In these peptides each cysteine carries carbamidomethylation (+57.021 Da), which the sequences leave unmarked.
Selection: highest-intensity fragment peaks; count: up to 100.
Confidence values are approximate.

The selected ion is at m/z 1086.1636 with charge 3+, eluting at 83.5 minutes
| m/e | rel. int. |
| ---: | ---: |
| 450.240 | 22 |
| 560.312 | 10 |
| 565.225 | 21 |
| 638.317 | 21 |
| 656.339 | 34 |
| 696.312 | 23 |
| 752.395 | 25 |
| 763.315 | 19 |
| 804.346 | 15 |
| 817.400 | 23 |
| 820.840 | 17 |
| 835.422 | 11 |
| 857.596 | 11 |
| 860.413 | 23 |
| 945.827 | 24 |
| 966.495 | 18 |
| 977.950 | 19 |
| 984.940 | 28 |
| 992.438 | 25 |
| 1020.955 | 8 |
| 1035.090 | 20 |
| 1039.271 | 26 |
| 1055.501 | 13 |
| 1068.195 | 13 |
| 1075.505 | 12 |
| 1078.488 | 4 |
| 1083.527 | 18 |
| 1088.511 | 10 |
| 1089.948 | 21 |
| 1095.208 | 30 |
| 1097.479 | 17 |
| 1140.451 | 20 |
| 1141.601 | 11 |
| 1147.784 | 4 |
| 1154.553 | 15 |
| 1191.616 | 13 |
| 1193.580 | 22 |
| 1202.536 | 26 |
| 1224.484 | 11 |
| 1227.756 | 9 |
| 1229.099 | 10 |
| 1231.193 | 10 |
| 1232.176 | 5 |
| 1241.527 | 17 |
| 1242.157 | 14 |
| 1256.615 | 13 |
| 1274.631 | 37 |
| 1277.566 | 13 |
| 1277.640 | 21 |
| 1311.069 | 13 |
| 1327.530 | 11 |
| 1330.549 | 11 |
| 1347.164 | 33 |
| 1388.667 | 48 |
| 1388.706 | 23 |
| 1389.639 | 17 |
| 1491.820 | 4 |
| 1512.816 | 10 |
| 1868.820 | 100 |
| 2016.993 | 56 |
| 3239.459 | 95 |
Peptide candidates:
1) DGFSASGGSGNTAMSPLSMINPNDIESMDILK	tentative
Precursor neutral mass: 3255.469 Da
Fragment ions: 565.225 [b6], 656.339 [internal PLSMIN], 817.400 [y7-H2O], 835.422 [y7], 860.413 [y15²⁺], 1256.615 [y11-H2O], 1274.631 [y11], 1327.530 [b15], 1388.667 [y12], 1868.820 [b20], 2016.993 [y18]

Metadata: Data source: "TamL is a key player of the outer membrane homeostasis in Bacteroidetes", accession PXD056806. Source organism: Flavobacterium johnsoniae. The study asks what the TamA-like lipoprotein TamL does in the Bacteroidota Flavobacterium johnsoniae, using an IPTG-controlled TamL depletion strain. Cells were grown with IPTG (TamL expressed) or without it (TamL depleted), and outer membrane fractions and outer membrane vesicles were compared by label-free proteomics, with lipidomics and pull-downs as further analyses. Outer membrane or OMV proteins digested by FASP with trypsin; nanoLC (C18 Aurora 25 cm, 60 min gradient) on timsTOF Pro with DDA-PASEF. The proteins were cleaved with trypsin. MS/MS acquired on timsTOF Pro.